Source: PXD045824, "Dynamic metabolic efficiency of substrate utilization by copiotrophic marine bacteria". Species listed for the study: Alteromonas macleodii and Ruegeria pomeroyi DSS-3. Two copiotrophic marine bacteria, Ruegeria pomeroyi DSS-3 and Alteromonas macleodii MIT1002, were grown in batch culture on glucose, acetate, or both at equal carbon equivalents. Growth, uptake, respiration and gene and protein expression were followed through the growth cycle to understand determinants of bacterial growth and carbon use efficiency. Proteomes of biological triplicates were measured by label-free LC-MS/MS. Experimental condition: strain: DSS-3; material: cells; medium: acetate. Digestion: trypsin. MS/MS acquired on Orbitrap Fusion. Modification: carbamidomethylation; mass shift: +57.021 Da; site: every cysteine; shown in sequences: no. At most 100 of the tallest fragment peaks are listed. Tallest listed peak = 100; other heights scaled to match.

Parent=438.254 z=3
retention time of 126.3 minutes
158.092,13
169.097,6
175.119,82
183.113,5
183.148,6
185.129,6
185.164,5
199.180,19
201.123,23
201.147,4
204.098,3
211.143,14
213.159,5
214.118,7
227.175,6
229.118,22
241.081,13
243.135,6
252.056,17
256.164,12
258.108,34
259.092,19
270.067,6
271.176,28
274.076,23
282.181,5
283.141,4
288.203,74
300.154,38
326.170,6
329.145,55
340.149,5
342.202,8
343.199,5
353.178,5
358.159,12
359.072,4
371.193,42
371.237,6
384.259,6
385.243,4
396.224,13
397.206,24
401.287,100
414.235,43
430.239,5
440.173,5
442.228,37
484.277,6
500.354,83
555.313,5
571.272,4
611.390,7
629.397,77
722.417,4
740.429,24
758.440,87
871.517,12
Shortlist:
1. AAADLIEEVILR: very strong
Chemical formula: C58H101N15O19 | Calculated mass: 1311.7398 Da | Bonds covered: 9 of 11 | From protein: Taurine--pyruvate aminotransferase (tpa, Q5LVM7) | Organism: Ruegeria pomeroyi | Residues the ladder does not order: none
Assignments:
* 175.119 = y1
* 288.203 = y2
* 401.287 = y3
* 201.147 = y3(2+)
* 500.354 = y4
* 629.397 = y5
* 758.440 = y6
* 871.517 = y7
* 214.118 = b3
* 329.145 = b4
* 442.228 = b5
* 555.313 = b6
* 158.092 = y1-17
* 271.176 = y2-17
* 384.259 = y3-17
* 611.390 = y5-18
* 740.429 = y6-18
* 414.235 = a5
* 185.164 = int. VI-28
* 199.180 = int. LI-28
* 201.123 = int. DL-28
* 213.159 = int. VI
* 227.175 = int. LI
* 229.118 = int. DL
* 241.081 = int. EE-18
* 243.135 = int. IE
* 258.108 = int. AAD
* 259.092 = int. EE
* 300.154 = int. ADL
* 340.149 = int. EEV-18
* 342.202 = int. DLI
* 358.159 = int. EEV
* 371.193 = int. AADL